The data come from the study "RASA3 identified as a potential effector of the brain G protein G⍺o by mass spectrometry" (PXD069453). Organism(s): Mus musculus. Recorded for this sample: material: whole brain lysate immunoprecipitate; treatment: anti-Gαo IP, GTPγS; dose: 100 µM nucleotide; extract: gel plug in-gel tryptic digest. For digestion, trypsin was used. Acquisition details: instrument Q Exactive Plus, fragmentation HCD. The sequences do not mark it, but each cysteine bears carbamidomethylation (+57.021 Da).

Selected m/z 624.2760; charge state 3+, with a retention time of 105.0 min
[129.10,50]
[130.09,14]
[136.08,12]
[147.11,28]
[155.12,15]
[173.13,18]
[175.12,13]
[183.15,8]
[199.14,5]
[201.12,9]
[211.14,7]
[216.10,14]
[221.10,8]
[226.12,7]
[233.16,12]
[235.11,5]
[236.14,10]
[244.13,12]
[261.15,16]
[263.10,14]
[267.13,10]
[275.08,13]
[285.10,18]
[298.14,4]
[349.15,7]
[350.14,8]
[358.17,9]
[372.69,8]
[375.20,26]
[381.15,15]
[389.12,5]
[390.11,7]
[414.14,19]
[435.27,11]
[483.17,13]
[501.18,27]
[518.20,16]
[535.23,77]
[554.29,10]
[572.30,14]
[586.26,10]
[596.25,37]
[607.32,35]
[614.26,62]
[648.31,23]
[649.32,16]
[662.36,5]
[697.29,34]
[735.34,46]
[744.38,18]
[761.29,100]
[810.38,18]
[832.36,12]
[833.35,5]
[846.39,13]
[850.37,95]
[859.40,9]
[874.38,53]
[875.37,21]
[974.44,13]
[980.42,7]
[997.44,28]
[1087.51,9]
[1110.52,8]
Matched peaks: 147.11 [y1], 261.15 [y2], 375.20 [y3], 535.23 [y4], 648.31 [y5], 735.34 [y6], 850.37 [y7], 997.44 [y8], 1110.52 [y9], 285.10 [b2], 414.14 [b3], 501.18 [b4], 614.26 [b5], 761.29 [b6], 381.15 [b6(2+)], 874.38 [b7], 129.10 [y1-H2O], 130.09 [y1-NH3], 244.13 [y2-NH3], 358.17 [y3-NH3], 518.20 [y4-NH3], 832.36 [y7-H2O], 833.35 [y7-NH3], 980.42 [y8-NH3], 221.10 [b2-CH4SO], 483.17 [b4-H2O], 596.25 [b5-H2O], 697.29 [b6-CH4SO], 810.38 [b7-CH4SO], 586.26 [a5], 846.39 [a7], 173.13 [internal SL-CO], 201.12 [internal SL], 235.11 [internal FD-CO], 263.10 [internal FD], 275.08 [internal CN], 389.12 [internal CNN]
Call: M[+15.9949]HESLM[+15.9949]LFDSICNNK
How sure: near certain, 99%
Runners-up: none close
Elemental formula: C77H123N21O27S3 | Theoretical neutral mass: 1869.8059 Da | Mass error: +0.1 ppm | Explained intensity: 76% | Bond coverage: 13 of 14 | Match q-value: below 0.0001 | Organism: Mus musculus | Measured neutral mass: 1869.806 Da